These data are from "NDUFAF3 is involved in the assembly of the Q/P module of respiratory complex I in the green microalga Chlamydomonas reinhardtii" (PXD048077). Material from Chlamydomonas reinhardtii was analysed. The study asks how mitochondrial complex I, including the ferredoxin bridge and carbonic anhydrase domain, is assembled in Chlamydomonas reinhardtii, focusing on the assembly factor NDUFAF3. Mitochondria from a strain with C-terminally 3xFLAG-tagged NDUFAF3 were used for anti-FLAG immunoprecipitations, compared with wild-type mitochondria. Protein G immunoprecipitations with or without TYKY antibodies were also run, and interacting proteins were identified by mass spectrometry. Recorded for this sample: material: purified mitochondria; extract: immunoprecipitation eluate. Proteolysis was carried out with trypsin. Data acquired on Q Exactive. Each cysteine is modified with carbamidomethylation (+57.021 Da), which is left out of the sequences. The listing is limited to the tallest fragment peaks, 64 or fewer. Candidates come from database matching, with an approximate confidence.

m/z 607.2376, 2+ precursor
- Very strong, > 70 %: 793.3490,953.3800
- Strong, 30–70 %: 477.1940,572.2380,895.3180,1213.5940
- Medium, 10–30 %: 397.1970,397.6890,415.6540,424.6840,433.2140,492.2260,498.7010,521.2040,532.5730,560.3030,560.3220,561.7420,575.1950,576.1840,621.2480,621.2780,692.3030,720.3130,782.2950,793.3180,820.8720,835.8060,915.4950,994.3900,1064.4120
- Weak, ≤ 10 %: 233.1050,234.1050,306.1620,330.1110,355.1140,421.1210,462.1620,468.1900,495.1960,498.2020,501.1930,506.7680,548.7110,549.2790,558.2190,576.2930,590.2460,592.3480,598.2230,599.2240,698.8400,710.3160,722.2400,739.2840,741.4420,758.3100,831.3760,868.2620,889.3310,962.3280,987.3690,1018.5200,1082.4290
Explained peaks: y2 +MR (306.1620); y4 +DA (492.2260); y5 +E (621.2780); y6 +A (692.3030); y7 +T (793.3490); y8 +C (953.3800); y8++ (477.1940); y9 +E (1082.4290); b3 +MEC (421.1210); b6 +TAE (722.2400); y8-H2O++ (468.1900); y9-H2O (1064.4120); b5-H2O (575.1950); prec-H2O++ (598.2230); internal ECTA (462.1620)
First choice: MECTAEDAMR [0.99]
Modifications: only the fixed ones; Formula: C45H76N14O19S3; Calculated mass: 1212.4573 Da; Bonds covered: 7 of 9; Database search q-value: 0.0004; Source protein: Malic enzyme (CHLRE_06g268750v5, A0A2K3DN65); Protein positions: 483-492; Organism: Chlamydomonas reinhardtii